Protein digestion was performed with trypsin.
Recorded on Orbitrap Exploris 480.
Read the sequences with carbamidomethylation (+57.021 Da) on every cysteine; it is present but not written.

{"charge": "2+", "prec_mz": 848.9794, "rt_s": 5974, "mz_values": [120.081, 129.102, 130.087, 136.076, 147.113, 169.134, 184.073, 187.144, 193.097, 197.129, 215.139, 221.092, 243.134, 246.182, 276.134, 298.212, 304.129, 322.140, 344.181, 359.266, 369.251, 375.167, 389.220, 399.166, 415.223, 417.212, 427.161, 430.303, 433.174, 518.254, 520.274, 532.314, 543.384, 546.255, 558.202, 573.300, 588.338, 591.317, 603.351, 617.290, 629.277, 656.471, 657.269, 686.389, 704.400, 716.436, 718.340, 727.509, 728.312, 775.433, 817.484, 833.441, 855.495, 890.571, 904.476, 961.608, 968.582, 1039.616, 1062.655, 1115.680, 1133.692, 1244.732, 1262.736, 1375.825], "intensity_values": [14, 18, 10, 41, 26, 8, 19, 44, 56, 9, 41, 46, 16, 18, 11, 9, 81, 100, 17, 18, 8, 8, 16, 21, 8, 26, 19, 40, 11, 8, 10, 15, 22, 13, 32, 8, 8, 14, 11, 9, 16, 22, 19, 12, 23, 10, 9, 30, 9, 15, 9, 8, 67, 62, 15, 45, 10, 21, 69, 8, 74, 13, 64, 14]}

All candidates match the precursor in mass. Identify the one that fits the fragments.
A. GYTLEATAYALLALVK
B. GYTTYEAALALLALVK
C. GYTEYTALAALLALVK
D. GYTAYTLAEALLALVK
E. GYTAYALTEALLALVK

Choose A, GYTLEATAYALLALVK. In terms of matched b and y ions, the counts are 15 for A, 10 for B, 10 for C, 10 for D and 10 for E.

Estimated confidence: confident
Explained peaks: 147.113 y_1, 246.182 y_2, 359.266 y_3, 430.303 y_4, 543.384 y_5, 656.471 y_6, 727.509 y_7, 890.571 y_8, 961.608 y_9, 1062.655 y_10, 1133.692 y_11, 1262.736 y_12, 1375.825 y_13, 221.092 b_2, 322.140 b_3, 129.102 y_1-H2O, 130.087 y_1-NH3, 1115.680 y_11-H2O, 1244.732 y_12-H2O, 304.129 b_3-H2O, 417.212 b_4-H2O, 546.255 b_5-H2O, 617.290 b_6-H2O, 718.340 b_7-H2O, 193.097 a_2, 187.144 internal-TL-CO, 197.129 internal-TL-H2O, 215.139 internal-TL, 243.134 internal-LE, 298.212 internal-ALL, 344.181 internal-TLE, 369.251 internal-ALLA, 136.076 immonium Y